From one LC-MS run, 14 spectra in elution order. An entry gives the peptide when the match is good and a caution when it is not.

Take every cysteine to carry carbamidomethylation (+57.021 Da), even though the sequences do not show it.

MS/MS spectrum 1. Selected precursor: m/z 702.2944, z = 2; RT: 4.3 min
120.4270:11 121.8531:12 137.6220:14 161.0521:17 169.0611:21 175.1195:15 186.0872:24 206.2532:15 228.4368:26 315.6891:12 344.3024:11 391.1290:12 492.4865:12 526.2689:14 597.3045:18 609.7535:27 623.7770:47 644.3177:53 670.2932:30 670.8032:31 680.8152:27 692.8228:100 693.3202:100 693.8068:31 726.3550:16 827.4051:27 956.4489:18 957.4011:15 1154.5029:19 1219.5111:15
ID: GQDM(ox)ETEAHQNK (good, 95%)
Modifications: oxidation on M4
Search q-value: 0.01
Protein: Transmembrane emp24 domain-containing protein 2 (Tmed2, Q63524)
Organism: Rattus norvegicus
Labelled peaks: 169.0611 (b2-NH3), 186.0872 (b2), 391.1290 (int(QDM(ox))), 526.2689 (y4), 597.3045 (y5), 609.7535 (y10^2), 670.2932 (prec-CH4SO^2), 726.3550 (y6), 827.4051 (y7), 956.4489 (y8), 1154.5029 (y10-CH4SO)

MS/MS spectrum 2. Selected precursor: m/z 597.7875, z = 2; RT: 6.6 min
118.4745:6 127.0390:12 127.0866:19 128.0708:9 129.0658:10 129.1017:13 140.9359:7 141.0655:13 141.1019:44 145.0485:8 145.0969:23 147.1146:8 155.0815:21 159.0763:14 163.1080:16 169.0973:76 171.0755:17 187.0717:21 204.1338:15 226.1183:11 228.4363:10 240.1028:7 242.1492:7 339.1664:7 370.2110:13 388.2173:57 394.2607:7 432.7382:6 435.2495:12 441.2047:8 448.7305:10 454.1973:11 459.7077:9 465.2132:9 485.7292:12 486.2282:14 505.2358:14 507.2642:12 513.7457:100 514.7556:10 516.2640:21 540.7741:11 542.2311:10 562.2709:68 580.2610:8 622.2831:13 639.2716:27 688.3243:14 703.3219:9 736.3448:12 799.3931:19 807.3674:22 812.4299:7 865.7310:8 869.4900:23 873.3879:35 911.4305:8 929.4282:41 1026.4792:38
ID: not identified

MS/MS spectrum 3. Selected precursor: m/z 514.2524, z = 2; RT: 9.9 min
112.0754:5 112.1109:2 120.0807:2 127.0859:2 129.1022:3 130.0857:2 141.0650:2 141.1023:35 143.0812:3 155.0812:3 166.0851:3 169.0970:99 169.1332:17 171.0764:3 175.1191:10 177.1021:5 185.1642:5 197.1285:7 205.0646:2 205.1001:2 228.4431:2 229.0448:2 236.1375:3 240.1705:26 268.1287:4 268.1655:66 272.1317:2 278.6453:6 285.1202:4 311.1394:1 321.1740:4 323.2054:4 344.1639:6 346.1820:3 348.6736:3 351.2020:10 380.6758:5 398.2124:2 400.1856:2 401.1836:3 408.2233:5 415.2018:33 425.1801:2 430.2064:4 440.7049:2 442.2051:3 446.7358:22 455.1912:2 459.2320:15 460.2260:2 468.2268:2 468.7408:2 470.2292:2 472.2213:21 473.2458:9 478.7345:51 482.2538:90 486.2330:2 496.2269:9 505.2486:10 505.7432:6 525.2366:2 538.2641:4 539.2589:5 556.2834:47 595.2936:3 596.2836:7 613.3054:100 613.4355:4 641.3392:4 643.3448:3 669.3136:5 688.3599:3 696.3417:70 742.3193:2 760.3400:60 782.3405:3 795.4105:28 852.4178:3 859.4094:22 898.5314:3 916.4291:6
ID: unidentified

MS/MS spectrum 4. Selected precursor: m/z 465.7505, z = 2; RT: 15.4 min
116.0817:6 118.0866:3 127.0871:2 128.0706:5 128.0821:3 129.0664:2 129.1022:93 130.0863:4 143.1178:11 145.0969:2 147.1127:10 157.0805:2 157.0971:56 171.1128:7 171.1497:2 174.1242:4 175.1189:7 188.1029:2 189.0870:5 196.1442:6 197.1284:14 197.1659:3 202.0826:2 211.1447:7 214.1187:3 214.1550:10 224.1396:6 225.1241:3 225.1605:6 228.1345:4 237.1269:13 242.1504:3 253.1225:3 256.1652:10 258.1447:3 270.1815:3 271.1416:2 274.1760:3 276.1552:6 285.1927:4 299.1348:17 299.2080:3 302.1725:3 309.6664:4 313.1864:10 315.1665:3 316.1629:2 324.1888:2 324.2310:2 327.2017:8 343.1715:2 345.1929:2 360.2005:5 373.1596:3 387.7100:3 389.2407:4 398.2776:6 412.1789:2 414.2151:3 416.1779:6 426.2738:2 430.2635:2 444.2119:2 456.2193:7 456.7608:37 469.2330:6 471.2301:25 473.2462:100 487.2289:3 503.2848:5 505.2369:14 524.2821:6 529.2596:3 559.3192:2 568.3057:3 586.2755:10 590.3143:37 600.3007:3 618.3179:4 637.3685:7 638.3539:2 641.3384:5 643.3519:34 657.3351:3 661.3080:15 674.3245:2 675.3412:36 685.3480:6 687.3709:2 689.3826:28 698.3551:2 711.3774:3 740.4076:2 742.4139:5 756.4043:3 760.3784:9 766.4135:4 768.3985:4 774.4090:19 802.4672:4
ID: unassigned

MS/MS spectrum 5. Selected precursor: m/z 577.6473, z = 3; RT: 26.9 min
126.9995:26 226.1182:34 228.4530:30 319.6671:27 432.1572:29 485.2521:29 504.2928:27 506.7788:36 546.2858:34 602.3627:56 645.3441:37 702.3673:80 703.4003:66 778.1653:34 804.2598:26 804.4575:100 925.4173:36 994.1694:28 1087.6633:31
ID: HHALSVGPQTTTLNVR (good, 90%)
Modifications: none
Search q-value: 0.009
Protein: Collagen type XII alpha 1 chain (Col12a1, A0A0G2KAJ7)
Organism: Rattus norvegicus
Labelled peaks: 226.1182 (int(PQ)), 506.7788 (y9-NH3^2), 546.2858 (b5), 602.3627 (y5), 645.3441 (b6), 702.3673 (b7), 703.4003 (y6), 804.4575 (y7)

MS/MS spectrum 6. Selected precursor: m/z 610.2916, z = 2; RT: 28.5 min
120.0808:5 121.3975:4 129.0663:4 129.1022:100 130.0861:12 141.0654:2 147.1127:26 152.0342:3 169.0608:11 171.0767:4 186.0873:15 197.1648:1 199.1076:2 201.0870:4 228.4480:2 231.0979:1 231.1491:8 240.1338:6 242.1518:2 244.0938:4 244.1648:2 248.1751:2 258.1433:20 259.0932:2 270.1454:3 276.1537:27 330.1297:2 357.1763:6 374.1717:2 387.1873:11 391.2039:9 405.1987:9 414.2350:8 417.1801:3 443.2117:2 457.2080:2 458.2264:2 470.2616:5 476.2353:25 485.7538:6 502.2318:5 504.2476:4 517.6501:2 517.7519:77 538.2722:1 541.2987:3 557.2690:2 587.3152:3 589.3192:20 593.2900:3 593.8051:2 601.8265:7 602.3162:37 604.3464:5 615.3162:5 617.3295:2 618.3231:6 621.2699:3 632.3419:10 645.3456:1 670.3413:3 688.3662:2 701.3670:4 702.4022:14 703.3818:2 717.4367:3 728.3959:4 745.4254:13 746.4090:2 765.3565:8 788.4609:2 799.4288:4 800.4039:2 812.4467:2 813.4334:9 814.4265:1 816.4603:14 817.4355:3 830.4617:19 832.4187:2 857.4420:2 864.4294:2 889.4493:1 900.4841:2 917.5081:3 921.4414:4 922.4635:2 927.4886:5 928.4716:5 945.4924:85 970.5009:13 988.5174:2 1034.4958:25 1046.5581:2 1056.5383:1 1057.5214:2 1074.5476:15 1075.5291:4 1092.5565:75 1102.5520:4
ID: unknown

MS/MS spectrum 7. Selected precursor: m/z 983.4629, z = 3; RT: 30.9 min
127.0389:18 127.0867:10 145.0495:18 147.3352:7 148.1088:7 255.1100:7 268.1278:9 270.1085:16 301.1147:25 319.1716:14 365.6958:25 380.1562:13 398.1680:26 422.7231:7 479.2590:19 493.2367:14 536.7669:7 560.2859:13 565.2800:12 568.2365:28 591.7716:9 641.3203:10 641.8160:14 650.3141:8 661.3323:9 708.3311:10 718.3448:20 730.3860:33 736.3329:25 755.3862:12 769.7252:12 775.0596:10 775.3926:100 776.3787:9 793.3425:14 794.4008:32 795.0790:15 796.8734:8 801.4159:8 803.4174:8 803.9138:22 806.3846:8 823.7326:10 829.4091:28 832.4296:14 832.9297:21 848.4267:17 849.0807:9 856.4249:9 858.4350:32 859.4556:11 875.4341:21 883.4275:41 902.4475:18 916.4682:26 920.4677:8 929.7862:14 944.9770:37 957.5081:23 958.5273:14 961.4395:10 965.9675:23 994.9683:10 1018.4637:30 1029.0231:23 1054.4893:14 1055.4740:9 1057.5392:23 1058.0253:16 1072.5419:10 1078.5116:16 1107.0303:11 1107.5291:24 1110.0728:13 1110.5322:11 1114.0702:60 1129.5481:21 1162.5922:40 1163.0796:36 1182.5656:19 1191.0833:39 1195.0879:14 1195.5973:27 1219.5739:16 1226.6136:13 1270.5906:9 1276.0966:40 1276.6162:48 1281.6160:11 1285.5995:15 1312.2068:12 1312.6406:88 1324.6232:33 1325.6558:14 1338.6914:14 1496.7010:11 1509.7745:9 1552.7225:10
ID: not identified

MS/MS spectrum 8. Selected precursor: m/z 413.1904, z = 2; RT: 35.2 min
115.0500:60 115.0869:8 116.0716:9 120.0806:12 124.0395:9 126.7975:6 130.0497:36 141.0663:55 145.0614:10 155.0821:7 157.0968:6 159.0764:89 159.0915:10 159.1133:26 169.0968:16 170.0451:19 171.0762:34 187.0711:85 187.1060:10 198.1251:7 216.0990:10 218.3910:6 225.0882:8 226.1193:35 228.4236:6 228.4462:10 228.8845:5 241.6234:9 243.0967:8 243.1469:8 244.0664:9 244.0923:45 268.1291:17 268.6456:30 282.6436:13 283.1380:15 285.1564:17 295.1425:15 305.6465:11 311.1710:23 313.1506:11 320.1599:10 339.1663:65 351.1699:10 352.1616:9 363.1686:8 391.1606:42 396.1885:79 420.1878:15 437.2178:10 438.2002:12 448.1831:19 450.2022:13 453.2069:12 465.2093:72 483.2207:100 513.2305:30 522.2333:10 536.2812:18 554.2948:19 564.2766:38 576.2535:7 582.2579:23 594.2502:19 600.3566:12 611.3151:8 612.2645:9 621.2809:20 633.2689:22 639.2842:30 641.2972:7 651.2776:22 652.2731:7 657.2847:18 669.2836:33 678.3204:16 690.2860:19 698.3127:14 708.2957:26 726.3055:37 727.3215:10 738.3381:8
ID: no peptide assigned

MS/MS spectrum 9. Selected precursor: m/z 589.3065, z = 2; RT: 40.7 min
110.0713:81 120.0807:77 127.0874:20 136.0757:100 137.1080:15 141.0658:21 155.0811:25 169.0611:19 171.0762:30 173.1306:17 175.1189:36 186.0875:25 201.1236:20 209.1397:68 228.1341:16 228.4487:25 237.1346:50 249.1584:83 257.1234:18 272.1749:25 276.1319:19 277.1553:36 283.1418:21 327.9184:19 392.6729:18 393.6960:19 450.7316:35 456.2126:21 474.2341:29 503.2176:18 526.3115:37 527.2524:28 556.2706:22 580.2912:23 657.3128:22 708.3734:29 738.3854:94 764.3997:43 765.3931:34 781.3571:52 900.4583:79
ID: no confident match

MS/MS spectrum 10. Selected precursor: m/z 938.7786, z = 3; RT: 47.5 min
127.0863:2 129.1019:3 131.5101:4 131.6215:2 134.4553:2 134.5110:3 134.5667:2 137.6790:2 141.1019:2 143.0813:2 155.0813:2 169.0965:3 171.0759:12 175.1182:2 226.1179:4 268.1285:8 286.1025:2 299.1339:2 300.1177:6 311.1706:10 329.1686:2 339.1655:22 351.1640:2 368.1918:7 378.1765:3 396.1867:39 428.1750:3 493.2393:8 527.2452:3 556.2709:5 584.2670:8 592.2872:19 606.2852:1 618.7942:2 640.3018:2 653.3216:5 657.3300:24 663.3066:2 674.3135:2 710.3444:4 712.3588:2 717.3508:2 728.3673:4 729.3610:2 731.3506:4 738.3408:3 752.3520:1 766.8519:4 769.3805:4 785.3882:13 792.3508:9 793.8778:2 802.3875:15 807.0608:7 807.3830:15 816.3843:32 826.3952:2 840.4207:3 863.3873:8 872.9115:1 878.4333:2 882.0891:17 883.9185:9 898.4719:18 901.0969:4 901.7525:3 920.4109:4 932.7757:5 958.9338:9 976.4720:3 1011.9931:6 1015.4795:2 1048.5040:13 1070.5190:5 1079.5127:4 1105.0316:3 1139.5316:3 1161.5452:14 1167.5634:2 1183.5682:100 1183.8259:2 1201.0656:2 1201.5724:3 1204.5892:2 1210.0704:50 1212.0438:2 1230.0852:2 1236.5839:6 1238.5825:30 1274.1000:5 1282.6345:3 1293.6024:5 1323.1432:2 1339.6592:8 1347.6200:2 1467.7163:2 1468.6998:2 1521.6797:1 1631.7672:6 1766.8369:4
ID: unassigned

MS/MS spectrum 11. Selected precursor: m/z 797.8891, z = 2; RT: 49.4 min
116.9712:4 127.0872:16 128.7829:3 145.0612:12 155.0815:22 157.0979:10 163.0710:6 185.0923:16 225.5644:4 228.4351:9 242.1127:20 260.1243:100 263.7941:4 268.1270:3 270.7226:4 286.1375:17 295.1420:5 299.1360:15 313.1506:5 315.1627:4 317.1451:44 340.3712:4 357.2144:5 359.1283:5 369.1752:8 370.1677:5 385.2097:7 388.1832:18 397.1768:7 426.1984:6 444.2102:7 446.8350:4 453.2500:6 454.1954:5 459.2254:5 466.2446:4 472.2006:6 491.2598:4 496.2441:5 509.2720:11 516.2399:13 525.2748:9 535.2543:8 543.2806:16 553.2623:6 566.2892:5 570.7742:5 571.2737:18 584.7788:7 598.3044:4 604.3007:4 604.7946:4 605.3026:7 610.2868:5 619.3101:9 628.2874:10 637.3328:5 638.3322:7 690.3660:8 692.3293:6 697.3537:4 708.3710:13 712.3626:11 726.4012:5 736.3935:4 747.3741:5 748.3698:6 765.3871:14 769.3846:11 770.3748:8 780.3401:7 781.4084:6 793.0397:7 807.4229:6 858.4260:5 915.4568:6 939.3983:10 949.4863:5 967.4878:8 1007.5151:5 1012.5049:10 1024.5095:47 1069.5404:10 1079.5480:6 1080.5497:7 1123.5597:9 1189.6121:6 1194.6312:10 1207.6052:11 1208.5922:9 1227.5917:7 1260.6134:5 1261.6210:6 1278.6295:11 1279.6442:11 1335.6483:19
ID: no confident match

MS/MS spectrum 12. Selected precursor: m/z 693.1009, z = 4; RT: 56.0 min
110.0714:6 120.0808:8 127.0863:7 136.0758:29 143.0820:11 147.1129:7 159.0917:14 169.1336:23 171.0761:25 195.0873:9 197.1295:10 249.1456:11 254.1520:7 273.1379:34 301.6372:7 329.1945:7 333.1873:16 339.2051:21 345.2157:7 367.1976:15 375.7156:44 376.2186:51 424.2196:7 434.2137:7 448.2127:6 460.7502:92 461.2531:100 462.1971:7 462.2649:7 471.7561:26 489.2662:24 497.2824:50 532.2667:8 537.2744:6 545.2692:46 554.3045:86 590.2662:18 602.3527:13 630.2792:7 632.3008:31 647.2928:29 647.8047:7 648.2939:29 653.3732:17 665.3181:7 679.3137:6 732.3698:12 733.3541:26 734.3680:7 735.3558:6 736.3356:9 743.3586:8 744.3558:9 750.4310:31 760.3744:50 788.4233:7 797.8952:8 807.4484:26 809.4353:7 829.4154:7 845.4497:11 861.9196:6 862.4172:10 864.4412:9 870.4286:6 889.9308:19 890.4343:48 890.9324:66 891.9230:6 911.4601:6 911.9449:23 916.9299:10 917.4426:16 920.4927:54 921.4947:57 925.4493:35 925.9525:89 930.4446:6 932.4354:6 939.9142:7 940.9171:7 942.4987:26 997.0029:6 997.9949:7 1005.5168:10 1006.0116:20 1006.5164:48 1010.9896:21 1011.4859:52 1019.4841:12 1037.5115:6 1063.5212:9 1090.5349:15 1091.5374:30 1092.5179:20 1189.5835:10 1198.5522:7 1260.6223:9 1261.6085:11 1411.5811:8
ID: not identified

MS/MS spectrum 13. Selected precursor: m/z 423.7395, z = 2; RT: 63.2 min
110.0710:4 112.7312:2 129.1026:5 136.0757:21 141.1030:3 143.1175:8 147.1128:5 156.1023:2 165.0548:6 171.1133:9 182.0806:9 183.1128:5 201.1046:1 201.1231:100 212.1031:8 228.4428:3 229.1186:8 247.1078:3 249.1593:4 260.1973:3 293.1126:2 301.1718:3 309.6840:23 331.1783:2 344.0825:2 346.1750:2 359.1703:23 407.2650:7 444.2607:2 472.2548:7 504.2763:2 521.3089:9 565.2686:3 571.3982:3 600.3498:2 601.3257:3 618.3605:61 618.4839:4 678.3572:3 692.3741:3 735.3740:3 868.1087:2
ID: DLPNFLK (good, 90%)
Modifications: none
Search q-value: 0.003
Protein: Protein S100-A9 (S100a9, P50116)
Organism: Rattus norvegicus
Labelled peaks: 129.1026 (y1-H2O), 147.1128 (y1), 201.1231 (a2), 212.1031 (int(PN)), 229.1186 (b2), 260.1973 (y2), 301.1718 (y5-NH3^2), 309.6840 (y5^2), 359.1703 (int(PNF)), 407.2650 (y3), 472.2548 (int(LPNF)), 504.2763 (y4-NH3), 521.3089 (y4), 618.3605 (y5)

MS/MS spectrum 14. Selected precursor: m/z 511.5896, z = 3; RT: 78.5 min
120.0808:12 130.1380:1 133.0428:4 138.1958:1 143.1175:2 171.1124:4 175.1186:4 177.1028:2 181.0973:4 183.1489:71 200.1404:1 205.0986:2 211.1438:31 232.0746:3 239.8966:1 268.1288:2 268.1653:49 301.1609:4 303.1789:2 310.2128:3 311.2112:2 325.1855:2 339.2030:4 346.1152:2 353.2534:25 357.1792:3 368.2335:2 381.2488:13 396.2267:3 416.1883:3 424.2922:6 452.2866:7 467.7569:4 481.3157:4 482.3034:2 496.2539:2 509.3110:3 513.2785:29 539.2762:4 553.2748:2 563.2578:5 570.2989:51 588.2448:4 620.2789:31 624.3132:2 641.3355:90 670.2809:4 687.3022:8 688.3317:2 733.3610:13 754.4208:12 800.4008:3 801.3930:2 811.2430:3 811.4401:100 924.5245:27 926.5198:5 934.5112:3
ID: unassigned

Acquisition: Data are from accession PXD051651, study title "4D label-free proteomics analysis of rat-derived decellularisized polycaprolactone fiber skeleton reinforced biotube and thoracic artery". This sample is of Rattus norvegicus origin. The study profiles the proteins in two decellularized rat-derived scaffolds to judge their capacity to induce vascular regeneration as vascular grafts. It compares a decellularized polycaprolactone fiber skeleton reinforced biotube with decellularized thoracic artery using label-free proteomics. Recorded for this sample: material: decellularized polycaprolactone fiber reinforced biotube. Proteolytic enzyme: trypsin. The instrument was Orbitrap Fusion, and the fragmentation method was HCD.